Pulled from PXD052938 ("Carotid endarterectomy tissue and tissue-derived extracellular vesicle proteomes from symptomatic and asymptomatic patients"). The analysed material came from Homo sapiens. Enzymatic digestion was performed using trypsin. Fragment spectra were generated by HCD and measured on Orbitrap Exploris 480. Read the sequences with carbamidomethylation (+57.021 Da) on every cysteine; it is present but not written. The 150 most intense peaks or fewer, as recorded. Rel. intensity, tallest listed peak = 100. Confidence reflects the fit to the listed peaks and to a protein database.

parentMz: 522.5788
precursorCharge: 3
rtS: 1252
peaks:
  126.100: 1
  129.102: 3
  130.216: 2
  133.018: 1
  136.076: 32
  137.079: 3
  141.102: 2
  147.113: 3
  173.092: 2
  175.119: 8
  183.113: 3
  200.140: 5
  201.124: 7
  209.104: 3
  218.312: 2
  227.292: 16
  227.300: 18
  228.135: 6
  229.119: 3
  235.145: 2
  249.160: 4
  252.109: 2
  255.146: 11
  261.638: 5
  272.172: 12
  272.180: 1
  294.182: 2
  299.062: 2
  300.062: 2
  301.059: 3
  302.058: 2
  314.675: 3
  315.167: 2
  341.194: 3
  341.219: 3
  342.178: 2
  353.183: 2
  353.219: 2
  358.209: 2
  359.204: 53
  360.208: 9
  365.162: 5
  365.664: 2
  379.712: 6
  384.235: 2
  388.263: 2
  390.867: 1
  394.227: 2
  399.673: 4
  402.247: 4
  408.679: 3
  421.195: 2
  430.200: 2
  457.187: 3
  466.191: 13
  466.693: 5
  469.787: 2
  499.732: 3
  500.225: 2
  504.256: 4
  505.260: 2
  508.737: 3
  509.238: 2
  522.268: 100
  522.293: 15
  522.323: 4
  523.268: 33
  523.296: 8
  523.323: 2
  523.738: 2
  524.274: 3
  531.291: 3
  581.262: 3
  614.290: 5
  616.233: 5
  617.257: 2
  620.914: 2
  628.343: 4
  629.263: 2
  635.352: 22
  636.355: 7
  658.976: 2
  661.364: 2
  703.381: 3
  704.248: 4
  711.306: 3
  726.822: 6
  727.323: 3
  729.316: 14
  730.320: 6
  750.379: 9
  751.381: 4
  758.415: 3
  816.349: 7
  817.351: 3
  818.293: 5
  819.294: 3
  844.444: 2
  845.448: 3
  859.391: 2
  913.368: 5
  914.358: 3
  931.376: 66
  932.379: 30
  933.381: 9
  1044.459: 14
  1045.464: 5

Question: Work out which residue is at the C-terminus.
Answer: Arginine [R].

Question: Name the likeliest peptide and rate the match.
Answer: LNRDDDSDLYSPR
Probability correct: 99%

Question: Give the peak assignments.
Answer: 136.076 -> immonium Y, 137.079 -> immonium Y M+1, 175.119 -> y1, 200.140 -> a2, 201.124 -> DL-28 internal, 228.135 -> b2, 229.119 -> DL internal, 255.146 -> y2-17, 261.638 -> y4^2+, 272.172 -> y2, 341.194 -> y3-18, 342.178 -> y3-17, 359.204 -> y3, 360.208 -> y3 M+1, 365.162 -> b6^2+, 365.664 -> b6^2+ M+1, 384.235 -> b3, 399.673 -> b7-18^2+, 408.679 -> b7^2+, 457.187 -> b8-18^2+, 466.191 -> b8^2+, 466.693 -> b8^2+ M+1, 504.256 -> y4-18, 505.260 -> y4-18 M+1, 614.290 -> b5, 635.352 -> y5, 636.355 -> y5 M+1, 711.306 -> b6-18, 726.822 -> y12^2+, 727.323 -> y12^2+ M+1, 729.316 -> b6, 730.320 -> b6 M+1, 750.379 -> y6, 751.381 -> y6 M+1, 816.349 -> b7, 817.351 -> b7 M+1, 913.368 -> b8-18, 914.358 -> b8-17, 931.376 -> b8, 932.379 -> b8 M+1, 933.381 -> b8 M+2, 1044.459 -> b9, 1045.464 -> b9 M+1

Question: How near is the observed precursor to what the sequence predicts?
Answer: Using the theoretical m/z of 522.5779, one obtains an error of +1.8 ppm.

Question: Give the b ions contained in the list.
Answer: b2, b3, b5, b6, b7, b8 and b9.

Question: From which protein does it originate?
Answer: Isoform 3 of Sorbin and SH3 domain-containing protein 1 (SORBS1, Q9BX66-3), residues 336 to 348 (not unique: other genes encoding it, 3).

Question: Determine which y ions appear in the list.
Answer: y1, y2, y3, y4, y5, y6 and y12.